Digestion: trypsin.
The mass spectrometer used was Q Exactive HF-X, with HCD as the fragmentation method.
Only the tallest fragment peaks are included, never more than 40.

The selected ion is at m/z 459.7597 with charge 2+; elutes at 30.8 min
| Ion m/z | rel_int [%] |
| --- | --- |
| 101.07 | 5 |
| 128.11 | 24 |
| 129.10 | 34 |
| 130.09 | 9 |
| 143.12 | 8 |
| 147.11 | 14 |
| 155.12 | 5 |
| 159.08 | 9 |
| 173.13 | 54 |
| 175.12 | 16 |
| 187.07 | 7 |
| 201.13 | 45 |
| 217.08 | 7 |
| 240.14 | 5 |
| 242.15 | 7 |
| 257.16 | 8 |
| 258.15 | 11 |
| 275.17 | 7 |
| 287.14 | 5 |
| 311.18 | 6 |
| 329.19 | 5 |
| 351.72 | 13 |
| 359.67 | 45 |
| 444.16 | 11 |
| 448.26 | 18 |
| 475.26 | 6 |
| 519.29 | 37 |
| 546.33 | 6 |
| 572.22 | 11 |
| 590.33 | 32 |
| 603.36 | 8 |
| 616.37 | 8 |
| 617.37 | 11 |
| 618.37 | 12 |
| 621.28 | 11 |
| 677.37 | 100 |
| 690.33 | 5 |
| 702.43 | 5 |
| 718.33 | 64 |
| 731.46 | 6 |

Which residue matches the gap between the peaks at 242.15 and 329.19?
For a gap of 87.04, the match is serine (S), with residue mass 87.03.

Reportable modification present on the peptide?
No reportable modification.

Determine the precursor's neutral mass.
Neutral mass: 917.505 Da; formula: (m/z − 1.00728) × 2.

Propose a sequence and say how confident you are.
AGISAASVSR
How sure: 0.99
Other candidates: -

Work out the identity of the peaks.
{"a2": 101.07, "y1": 175.12, "GIS-H2O internal": 240.14, "b3": 242.15, "GIS internal": 258.15, "b4-H2O": 311.18, "b4": 329.19, "y4": 448.26, "y5": 519.29, "y6": 590.33, "y7": 677.37}

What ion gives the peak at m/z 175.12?
m/z 175.12 is due to y1, that is, the last residue (R), charge 1+.

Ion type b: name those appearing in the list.
b3 and b4.